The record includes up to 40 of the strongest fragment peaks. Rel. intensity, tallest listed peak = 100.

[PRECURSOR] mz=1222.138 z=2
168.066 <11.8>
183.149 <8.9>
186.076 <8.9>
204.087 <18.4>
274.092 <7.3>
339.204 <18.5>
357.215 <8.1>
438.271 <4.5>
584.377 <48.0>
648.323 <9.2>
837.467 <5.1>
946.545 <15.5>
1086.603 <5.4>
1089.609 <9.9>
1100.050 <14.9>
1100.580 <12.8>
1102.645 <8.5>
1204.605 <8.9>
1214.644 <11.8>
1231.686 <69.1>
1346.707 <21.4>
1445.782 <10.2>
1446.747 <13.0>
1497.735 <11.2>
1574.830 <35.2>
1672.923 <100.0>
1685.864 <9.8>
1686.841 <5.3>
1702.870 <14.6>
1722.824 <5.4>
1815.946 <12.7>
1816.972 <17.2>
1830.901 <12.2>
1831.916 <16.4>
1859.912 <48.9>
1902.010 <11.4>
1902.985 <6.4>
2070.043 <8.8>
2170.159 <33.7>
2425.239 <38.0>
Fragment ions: {"584.377": "y5", "946.545": "y8", "1102.645": "y9", "1231.686": "y10", "1346.707": "y11", "1445.782": "y12", "1574.830": "y13", "1702.870": "y14", "1815.946": "y15", "1902.985": "y16", "2170.159": "y19", "1497.735": "b13", "1722.824": "b15", "1859.912": "b16", "2070.043": "b18", "357.215": "y3-NH3", "1214.644": "y10-NH3", "1685.864": "y14-NH3", "339.204": "internal PLQ", "438.271": "internal PLQV"}
Rank 1: WSGPLSLQEVDERPQHPLQVK
Conf.: 99%
Calculated monoisotopic mass: 2442.2656 Da; Matched intensity: 55%; Bond coverage: 13 of 20; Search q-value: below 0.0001; Neutral mass: 2442.261 Da; Order taken from the database: W1-S2, G3-L5, P14-Q15, P17-L18, Q19-K21

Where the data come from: The sample originates from Ovis aries. Conditions of this sample: material: primary lymphatic muscle cells (cultured); medium: DMEM high glucose with 10% fetal bovine serum; pooling: cells pooled from three sheep by leg of origin. The enzyme used for digestion was trypsin. Spectra were acquired on Q Exactive.